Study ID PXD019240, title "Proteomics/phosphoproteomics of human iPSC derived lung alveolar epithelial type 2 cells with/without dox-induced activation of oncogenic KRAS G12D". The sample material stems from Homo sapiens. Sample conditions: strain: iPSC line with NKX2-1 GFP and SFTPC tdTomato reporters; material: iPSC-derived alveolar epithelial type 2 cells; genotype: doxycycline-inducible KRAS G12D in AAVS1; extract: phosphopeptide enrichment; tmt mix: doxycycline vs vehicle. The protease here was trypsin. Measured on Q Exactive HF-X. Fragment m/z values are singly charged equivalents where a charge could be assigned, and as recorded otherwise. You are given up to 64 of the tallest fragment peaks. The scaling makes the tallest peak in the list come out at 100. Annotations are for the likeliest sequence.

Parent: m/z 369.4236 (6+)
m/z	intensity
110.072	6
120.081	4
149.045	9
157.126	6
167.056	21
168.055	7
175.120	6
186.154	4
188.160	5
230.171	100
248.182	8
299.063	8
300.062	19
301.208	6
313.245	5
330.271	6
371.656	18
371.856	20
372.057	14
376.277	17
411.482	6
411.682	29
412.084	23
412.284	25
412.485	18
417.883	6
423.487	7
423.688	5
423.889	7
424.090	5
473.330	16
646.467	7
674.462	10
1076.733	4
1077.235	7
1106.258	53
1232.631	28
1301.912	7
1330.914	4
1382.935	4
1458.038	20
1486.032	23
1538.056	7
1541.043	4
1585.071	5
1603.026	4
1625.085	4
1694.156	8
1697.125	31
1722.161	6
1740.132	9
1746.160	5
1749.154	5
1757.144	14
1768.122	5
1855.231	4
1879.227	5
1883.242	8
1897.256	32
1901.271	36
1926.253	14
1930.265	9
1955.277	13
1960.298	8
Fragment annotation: 230.171 -> whole tag | 1106.258 -> parent^2+ | 1486.032 -> b5 | 1458.038 -> a5 | 376.277 -> y1 | 473.330 -> y2 | 674.462 -> b2 | 1538.056 -> y7 | 646.467 -> a2 | 1722.161 -> b7-NH3
Proposed sequence: [TMT6plex]-SK[TMT6plex]PK[TMT6plex]K[TMT6plex]PRPK[TMT6plex]
Assignment confidence: high, 90%
Theoretical neutral mass: 2210.4965 Da | Bond coverage: 4 of 8 | Protein: Calmodulin-regulated spectrin-associated protein 1 (CAMSAP1, Q5T5Y3) | Residues: 1363-1371 | Organism: Homo sapiens | Precursor neutral mass: 2210.498 Da | Residues whose order the peaks leave open: S1-K2, P3-K5, P6-R7